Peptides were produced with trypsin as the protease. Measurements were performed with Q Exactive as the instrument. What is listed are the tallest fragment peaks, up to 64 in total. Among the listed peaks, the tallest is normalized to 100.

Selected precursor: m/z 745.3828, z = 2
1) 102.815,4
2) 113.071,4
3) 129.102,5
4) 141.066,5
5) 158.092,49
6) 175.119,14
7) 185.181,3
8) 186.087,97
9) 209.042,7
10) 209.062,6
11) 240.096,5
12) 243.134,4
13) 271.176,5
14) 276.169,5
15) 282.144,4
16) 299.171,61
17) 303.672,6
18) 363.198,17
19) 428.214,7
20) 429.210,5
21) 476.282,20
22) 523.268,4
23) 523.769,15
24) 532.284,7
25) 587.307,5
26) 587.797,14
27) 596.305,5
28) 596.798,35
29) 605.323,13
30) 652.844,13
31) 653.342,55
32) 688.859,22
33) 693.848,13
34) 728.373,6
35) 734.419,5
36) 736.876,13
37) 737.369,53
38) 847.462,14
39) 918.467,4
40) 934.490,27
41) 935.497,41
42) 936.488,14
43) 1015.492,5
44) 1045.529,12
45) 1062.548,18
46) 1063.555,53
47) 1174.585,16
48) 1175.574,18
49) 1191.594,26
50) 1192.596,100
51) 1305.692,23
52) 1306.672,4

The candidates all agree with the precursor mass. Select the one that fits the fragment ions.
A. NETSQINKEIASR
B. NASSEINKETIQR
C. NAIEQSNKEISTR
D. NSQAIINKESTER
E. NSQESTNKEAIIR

Option: C; peptide: NAIEQSNKEISTR. Matched ions (b and y): 1 for A, 3 for B, 14 for C, 1 for D and 1 for E.

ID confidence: 99%
Labelled peaks: a2+ (158.092); y1+ (175.119); b2+ (186.087); internal IE (243.134); a3+ (271.176); y2+ (276.169); b3-NH3+ (282.144); b3+ (299.171); y3+ (363.198); b4+ (428.214); y4+ (476.282); y9-NH3++ (523.268); y10++ (596.305); y5+ (605.323); y11++ (652.844); prec-NH3++ (736.876); y7+ (847.462); y8+ (934.490); y9-NH3+ (1045.529); y9+ (1062.548); y10+ (1191.594)